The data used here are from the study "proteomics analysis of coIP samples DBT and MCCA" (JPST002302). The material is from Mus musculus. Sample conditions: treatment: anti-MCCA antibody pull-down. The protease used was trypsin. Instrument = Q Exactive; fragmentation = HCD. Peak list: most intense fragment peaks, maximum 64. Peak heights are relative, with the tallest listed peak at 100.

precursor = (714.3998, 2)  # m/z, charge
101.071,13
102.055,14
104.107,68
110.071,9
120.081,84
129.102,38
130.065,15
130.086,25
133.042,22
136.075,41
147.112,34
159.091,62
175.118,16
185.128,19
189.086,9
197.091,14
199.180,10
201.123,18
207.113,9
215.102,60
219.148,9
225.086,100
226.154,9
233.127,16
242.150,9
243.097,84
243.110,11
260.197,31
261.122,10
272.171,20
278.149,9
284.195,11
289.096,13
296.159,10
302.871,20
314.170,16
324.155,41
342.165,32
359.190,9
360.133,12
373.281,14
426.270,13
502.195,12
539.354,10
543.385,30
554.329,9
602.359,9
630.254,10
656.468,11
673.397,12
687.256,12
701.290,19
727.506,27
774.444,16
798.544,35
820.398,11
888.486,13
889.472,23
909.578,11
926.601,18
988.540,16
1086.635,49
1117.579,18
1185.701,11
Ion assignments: 101.071 = Q immonium, 102.055 = E immonium, 129.102 = y1-H2O, 130.086 = y1-NH3, 133.042 = C(cam) immonium, 147.112 = y1, 185.128 = int AL, 215.102 = a2, 225.086 = b2-H2O, 242.150 = int ALG, 243.097 = b2, 260.197 = y2, 284.195 = int LGL, 289.096 = int C[Carbamidomethyl]Q, 314.170 = a3, 324.155 = b3-H2O, 342.165 = b3, 360.133 = int C[Carbamidomethyl]QA, 373.281 = y3, 502.195 = b4, 543.385 = y5, 630.254 = b5, 656.468 = y6, 701.290 = b6, 727.506 = y7, 798.544 = y8, 909.578 = y9-NH3, 926.601 = y9, 1086.635 = y10, 1185.701 = y11
Ranking:
1. [Delta:H(2)C(2)]-ESVC[Carbamidomethyl]QAALGLILK 90%
Calculated monoisotopic mass: 1426.7854 Da
Bonds covered: 10 of 12
Source protein: Methylcrotonoyl-CoA carboxylase subunit alpha, mitochondrial (Mccc1, Q99MR8)
Organism: Mus musculus
Residues whose order the peaks leave open: E1-S2, G9-L10